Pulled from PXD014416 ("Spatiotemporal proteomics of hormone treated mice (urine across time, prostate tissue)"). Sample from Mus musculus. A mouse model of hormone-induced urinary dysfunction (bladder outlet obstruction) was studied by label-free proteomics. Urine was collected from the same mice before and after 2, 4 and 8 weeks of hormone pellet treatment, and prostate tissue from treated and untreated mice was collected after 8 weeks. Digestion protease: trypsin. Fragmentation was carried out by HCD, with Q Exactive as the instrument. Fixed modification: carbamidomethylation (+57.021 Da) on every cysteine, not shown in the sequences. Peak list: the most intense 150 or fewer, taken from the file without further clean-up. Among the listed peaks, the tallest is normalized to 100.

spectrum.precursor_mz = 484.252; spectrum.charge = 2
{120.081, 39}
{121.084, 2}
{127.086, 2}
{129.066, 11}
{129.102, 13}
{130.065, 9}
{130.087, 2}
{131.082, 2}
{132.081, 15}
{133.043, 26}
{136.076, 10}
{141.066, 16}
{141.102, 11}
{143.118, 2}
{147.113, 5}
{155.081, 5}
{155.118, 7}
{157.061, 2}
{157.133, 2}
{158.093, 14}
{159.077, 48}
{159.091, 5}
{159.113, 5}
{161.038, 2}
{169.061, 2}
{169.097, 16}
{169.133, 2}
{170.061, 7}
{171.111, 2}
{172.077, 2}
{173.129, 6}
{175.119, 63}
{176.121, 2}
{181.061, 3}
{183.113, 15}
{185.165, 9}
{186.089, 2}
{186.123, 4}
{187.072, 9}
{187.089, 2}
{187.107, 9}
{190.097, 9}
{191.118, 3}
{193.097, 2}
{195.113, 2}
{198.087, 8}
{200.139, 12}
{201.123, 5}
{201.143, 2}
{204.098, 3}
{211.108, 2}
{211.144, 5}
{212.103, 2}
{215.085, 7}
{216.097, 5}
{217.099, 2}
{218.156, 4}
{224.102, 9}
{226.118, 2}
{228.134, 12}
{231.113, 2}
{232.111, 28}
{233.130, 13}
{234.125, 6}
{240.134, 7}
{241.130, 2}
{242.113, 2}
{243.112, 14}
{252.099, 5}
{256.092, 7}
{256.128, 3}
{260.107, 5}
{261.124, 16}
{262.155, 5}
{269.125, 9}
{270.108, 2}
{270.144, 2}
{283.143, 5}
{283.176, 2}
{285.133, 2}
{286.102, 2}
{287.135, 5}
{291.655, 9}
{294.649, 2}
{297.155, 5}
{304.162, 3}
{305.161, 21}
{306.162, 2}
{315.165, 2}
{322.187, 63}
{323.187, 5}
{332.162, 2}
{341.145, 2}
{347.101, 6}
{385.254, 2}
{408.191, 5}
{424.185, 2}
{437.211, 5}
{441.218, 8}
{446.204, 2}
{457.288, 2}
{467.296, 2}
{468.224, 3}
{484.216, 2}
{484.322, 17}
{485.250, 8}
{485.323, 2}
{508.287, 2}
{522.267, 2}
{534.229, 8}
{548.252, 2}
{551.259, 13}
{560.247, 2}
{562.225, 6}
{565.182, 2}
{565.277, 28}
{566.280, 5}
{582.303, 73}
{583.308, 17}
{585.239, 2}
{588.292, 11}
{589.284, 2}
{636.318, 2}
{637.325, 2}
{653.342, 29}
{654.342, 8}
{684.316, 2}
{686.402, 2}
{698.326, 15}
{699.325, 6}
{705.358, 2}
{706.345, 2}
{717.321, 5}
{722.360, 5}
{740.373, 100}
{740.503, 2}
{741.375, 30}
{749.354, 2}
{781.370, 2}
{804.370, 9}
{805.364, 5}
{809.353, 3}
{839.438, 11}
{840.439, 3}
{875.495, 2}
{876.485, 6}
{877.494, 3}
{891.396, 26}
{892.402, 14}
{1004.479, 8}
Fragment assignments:
y1: 175.119
y2: 322.187
y4: 582.303
y4 2+: 291.655
y5: 653.342
y6: 740.373
y7: 839.438
b2: 129.066
b3: 228.134
b4: 315.165
y1-NH3: 158.093
y2-NH3: 305.161
y3-NH3: 468.224
y4-NH3: 565.277
y4-NH3 2+: 283.143
y5-NH3: 636.318
y6-H2O: 722.360
b4-H2O: 297.155
a3: 200.139
int(SA-CO): 131.082
int(SA-H2O): 141.066
int(AP-CO): 141.102
int(AV-CO): 143.118
int(SA): 159.077
int(VS-CO): 159.113
int(AP): 169.097
int(AV): 171.111
int(VS): 187.107
int(PY-CO): 233.130
int(SAP): 256.128
int(PY): 261.124
int(APY): 332.162
int(PYF): 408.191
imm. F: 120.081
imm. Y: 136.076
imm. F M+1: 121.084
y1 M+1: 176.121
a3 M+1: 201.143
y2-NH3 M+1: 306.162
y4-NH3 M+1: 566.280
y4 M+1: 583.308
y5-NH3 M+1: 637.325
y5 M+1: 654.342
y6 M+1: 741.375
y7 M+1: 840.439
First choice: GAVSAPYFR
Match confidence: secure, 99%
Alternative assignments: none close
PTMs: none
Formula: C45H66N12O12
Neutral mass: 966.489 Da
Order not fixed by the main ion series: G1-A2, P6-Y7